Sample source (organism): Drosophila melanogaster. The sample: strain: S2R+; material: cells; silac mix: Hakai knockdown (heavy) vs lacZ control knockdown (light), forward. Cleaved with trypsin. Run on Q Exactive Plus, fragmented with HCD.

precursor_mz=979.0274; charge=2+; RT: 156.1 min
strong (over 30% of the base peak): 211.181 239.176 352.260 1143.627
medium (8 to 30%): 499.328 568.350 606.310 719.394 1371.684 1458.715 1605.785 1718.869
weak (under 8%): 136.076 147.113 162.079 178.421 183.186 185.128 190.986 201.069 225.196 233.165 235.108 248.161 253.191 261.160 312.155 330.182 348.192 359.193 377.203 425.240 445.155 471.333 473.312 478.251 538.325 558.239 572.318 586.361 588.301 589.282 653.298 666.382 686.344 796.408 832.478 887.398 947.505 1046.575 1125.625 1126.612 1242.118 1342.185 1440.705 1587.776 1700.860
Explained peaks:
147.11: y1
211.18: a2
233.17: internal IF-CO
235.11: internal FS
239.18: b2
248.16: y2
261.16: internal IF
312.16: internal PVD
330.18: internal IFS-H2O
348.19: internal IFS
352.26: b3
359.19: y3-H2O
377.20: y3
425.24: internal PVDI
471.33: a4
478.25: y4
499.33: b4
538.33: internal PVDII
568.35: b5-H2O
572.32: y10^2+
586.36: b5
588.30: y5-H2O
589.28: y5-NH3
606.31: y5
666.38: internal PVDIIQ
686.34: y11^2+
719.39: y6
796.41: b6-H2O
832.48: y7
947.51: y8
1046.58: y9
1125.63: y10-H2O
1143.63: y10
1371.68: y11
1440.71: y12-H2O
1458.72: y12
1587.78: y13-H2O
1605.79: y13
1700.86: y14-H2O
1718.87: y14
Ranked matches:
* [Delta:H(2)C(2)]-IVIFSC[Nethylmaleimide]PVDIIQTETK (probable)
Calculated monoisotopic mass: 1956.0278 Da
Mass error: +6.4 ppm
Bond coverage: 14 of 15
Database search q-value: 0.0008
Protein: T-complex protein 1 subunit theta (CCT8, Q7K3J0)